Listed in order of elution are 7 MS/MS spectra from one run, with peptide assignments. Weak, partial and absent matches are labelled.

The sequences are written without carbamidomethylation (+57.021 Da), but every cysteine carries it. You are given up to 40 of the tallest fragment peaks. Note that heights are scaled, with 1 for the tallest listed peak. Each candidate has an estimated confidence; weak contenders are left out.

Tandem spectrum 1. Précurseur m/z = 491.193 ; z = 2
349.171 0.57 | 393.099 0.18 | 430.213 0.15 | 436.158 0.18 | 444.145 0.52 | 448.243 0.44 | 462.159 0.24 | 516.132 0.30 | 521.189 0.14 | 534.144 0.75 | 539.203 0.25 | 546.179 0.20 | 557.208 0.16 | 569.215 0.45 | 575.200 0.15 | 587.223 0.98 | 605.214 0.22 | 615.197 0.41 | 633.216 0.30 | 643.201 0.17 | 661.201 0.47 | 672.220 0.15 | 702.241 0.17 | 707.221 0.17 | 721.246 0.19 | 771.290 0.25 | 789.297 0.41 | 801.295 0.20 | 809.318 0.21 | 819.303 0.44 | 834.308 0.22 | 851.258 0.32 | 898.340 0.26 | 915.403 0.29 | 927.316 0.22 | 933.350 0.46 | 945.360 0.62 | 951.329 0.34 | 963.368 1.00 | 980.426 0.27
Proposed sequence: SGSYDVSDK and an aluminium ion in place of three protons (+23.958 Da), position not fixed by the fragments
Probability correct: 0.30
Close rivals: none of these - 0.70
Matched peaks: y5 = 587.223 | b5 = 534.144 | y3 = 349.171 | y5-H2O = 569.215 | y7-H2O = 819.303 | y4 = 448.243 | b6-H2O = 615.197 | b5-H2O = 516.132 | b6 = 633.216 | a6 = 605.214 | b7-H2O = 702.241

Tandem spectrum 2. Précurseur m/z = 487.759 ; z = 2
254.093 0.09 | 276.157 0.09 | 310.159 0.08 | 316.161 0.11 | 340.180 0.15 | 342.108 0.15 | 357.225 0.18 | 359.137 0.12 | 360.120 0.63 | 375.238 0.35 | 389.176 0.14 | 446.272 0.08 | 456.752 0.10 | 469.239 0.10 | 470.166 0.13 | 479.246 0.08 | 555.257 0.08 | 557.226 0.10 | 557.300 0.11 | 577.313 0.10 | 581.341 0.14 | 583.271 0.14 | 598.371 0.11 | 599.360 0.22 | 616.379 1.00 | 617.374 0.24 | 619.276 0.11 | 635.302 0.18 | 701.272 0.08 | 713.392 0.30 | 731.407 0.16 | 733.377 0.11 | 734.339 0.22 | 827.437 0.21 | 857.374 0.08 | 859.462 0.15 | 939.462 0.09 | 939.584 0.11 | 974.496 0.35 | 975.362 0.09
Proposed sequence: FND(-h2o)QLVTR
Probability correct: 0.80
Close rivals: none of these - 0.20
Matched peaks: y5 = 616.379 | y3 = 375.238 | y6 = 713.392 | y5-NH3 = 599.360 | y7 = 827.437 | y3-H2O = 357.225 | b3-NH3 = 342.108 | b4-NH3 = 470.166 | b3 = 359.137 | y5-H2O = 598.371 | precursor-NH3++ = 479.246

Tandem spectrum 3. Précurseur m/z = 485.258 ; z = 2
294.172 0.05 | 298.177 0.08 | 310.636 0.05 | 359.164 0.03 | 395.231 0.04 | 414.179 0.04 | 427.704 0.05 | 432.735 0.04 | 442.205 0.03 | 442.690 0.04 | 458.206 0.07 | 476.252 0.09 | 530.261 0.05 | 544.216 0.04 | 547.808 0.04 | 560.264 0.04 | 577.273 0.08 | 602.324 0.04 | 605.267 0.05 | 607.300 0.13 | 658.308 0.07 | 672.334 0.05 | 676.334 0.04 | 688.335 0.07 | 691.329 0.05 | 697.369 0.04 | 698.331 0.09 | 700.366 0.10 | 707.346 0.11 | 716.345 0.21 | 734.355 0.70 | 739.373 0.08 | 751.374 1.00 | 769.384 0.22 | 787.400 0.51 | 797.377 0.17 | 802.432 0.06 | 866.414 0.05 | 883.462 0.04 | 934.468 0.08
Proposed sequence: S(-h2o)ISTGFTFK
Probability correct: 0.85
Close rivals: none of these - 0.15
Matched peaks: y7 = 787.400 | y7-H2O = 769.384 | y6 = 700.366 | precursor-H2O++ = 476.252 | b7-H2O = 658.308 | b7 = 676.334 | y3 = 395.231 | y8-NH3 = 883.462

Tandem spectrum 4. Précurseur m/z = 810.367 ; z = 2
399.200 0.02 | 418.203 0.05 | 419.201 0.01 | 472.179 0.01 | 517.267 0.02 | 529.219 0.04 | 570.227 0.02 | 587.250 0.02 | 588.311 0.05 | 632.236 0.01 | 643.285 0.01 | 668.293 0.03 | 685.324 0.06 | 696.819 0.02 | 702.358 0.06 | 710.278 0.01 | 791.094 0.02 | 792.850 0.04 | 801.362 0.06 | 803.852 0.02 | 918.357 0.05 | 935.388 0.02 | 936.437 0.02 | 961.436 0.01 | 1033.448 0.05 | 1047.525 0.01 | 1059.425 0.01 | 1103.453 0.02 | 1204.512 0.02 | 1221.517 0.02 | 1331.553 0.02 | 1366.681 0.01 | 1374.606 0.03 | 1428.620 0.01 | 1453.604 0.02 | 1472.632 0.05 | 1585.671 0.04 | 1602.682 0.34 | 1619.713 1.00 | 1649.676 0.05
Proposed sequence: not identified

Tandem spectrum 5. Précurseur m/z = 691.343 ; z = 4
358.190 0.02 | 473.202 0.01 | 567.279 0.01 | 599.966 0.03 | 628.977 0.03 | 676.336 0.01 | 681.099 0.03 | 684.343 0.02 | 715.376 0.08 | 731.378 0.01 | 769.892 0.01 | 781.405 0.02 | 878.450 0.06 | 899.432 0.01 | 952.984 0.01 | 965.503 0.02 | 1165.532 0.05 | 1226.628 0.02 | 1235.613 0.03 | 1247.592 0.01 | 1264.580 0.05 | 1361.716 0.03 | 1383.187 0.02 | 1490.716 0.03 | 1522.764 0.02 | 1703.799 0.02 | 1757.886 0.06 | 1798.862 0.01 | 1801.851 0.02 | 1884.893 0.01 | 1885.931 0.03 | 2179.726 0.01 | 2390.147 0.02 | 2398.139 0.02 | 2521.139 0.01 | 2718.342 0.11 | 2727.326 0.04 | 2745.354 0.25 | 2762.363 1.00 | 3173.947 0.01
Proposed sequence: not identified

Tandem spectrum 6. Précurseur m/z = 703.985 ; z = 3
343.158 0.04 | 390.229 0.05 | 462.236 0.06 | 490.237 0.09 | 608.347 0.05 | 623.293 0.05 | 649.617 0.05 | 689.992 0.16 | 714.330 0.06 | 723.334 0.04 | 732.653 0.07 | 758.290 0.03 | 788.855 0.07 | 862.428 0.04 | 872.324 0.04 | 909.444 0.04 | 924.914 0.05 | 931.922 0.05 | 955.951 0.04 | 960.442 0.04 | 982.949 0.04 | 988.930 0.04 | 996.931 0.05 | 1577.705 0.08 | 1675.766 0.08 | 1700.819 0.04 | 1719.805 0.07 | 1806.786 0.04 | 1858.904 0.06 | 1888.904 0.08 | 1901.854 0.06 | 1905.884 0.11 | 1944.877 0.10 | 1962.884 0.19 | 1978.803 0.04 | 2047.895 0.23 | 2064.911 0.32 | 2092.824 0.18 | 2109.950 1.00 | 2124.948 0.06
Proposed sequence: FGGEVMSLTQAQNDAFGVSK and an aluminium ion in place of three protons (+23.958 Da), position not fixed by the fragments
Probability correct: 0.40
Close rivals: none of these - 0.60
Matched peaks: precursor = 2109.950 | y19 = 1962.884 | y18 = 1905.884 | y19-H2O = 1944.877 | b5 = 490.237 | y16 = 1719.805 | a5 = 462.236 | y4 = 390.229 | y6 = 608.347 | y17++ = 924.914

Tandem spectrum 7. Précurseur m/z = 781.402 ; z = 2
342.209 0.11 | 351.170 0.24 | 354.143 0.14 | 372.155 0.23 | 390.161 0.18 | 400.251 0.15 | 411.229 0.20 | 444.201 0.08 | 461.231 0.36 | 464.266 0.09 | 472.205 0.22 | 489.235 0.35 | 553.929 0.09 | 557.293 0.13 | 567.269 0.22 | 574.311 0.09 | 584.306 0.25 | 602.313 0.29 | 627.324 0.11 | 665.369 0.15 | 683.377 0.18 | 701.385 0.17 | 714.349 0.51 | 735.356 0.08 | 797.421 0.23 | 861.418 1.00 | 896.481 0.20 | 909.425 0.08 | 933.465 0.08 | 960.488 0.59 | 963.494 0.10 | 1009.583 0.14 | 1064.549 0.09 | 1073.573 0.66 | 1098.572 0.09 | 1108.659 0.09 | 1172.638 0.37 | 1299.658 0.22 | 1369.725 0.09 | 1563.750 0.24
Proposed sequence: SSSQVLVFSYIGM(ox)K
Probability correct: 0.99
Close rivals: n/a
Matched peaks: y7 = 861.418 | y9 = 1073.573 | y8 = 960.488 | y6 = 714.349 | y10 = 1172.638 | b5 = 489.235 | b6 = 602.313 | b6-H2O = 584.306 | y3 = 351.170 | b4-H2O = 372.155 | y7-CH4SO = 797.421 | b5-NH3 = 472.205 | b4 = 390.161 | b7-H2O = 683.377 | b7 = 701.385 | y5 = 627.324 | y12-H2O = 1369.725

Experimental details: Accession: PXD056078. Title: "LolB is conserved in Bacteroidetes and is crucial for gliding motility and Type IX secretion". The biological material was derived from Flavobacterium johnsoniae. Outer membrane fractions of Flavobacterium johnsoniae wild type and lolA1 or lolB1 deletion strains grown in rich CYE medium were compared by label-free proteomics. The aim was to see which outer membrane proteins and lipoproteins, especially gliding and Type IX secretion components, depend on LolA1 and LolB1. Proteins were subjected to digestion with trypsin. Tandem mass spectra were obtained on timsTOF Pro.